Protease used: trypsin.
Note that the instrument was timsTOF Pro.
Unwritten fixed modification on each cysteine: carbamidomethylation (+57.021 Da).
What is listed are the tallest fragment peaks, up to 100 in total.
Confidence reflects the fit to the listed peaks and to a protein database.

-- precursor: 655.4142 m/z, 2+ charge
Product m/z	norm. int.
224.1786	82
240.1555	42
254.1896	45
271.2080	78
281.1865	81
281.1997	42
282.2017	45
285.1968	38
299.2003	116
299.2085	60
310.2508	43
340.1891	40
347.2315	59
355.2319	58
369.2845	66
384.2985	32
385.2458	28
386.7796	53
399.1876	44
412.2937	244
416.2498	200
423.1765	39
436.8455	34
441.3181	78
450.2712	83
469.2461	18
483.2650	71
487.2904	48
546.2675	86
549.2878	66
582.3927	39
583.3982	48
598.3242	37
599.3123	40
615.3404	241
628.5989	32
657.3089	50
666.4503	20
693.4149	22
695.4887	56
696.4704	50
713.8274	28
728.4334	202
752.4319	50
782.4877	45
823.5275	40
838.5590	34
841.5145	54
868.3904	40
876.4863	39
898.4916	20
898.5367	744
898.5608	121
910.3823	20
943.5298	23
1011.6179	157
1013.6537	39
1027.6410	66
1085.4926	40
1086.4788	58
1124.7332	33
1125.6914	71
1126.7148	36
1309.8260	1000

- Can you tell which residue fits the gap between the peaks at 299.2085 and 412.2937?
  Between the peaks lies a gap of 113.0852, matching leucine or isoleucine (L/I), for which the residue mass is 113.0841.

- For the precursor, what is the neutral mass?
  1308.814 Da = 2 × (m/z − 1.00728).

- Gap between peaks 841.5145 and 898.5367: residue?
  The residue matching the gap of 57.0222 is glycine (G), residue mass 57.0215.

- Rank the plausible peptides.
  1) GKLIGLIQAPATK 0.99

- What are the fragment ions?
  271.21,a3
281.20,b3-H2O
299.21,b3
355.23,int(LIQ)
384.30,a4
412.29,b4
416.25,y4
487.29,y5
582.39,b6
598.32,y6-NH3
615.34,y6
695.49,b7
728.43,y7
823.53,b8
841.51,y8
898.54,y9
1011.62,y10
1309.83,p

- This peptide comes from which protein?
  Large ribosomal subunit protein uL10 (rplJ, B8GZW1), residues 135 to 147.

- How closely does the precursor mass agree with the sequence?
  Since the calculated m/z is 655.4137, the error works out to +0.7 ppm.

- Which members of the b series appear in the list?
  b3, b4, b6, b7 and b8.

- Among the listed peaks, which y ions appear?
  y4, y5, y6, y7, y8, y9 and y10.